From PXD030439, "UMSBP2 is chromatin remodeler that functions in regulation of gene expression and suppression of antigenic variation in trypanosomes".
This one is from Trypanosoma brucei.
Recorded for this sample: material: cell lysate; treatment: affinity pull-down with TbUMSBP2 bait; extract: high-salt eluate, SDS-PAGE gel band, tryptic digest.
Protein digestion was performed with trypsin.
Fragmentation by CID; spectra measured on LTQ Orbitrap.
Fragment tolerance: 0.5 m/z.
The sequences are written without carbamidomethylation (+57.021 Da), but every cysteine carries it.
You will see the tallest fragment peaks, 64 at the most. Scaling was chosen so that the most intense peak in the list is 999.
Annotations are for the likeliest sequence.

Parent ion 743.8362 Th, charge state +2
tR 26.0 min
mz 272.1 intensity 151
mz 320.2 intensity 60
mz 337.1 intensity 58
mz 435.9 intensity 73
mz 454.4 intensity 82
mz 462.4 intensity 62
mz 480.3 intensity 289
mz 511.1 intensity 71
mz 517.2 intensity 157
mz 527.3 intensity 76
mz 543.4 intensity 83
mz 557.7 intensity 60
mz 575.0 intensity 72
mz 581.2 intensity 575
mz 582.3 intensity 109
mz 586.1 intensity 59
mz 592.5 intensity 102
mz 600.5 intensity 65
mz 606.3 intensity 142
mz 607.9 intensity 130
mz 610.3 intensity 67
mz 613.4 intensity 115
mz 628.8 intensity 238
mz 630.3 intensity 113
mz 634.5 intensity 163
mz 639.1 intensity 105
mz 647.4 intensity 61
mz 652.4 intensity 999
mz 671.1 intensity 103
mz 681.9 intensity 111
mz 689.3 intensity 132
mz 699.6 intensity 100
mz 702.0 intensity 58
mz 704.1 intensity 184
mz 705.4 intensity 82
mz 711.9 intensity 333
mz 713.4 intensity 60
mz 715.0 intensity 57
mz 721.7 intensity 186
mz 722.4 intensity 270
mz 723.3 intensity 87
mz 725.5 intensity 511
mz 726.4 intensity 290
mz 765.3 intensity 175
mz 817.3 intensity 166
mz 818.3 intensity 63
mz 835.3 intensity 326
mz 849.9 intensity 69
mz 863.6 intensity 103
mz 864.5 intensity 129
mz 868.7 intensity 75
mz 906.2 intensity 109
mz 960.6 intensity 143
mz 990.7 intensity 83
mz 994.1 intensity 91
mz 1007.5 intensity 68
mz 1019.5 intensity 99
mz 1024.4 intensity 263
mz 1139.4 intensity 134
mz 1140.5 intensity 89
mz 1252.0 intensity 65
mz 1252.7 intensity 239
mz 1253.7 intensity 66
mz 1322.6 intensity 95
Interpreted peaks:
y4: 480.3
y5: 581.2
y6: 652.4
y7: 765.3
y8: 864.5
y9: 1024.4
y10: 1139.4
y11: 1252.7
b6: 722.4
b7: 835.3
y4-H2O: 462.4
b7-H2O: 817.3
b12-H2O: 1322.6
a3: 320.2
y5 M+1: 582.3
b6 M+1: 723.3
b7-H2O M+1: 818.3
y10 M+1: 1140.5
y11 M+1: 1253.7
Candidate: SM(ox)IDCVLATDM(ox)AK
Conf.: near certain
Formula: C59H103N15O23S3
Precursor mass error: +4.4 ppm
Matched intensity: 44%
Protein match: Phosphodiesterase (Tb09.160.3590, Q38F46)
Organism: Trypanosoma brucei
Order taken from the database: S1-M2, D10-K13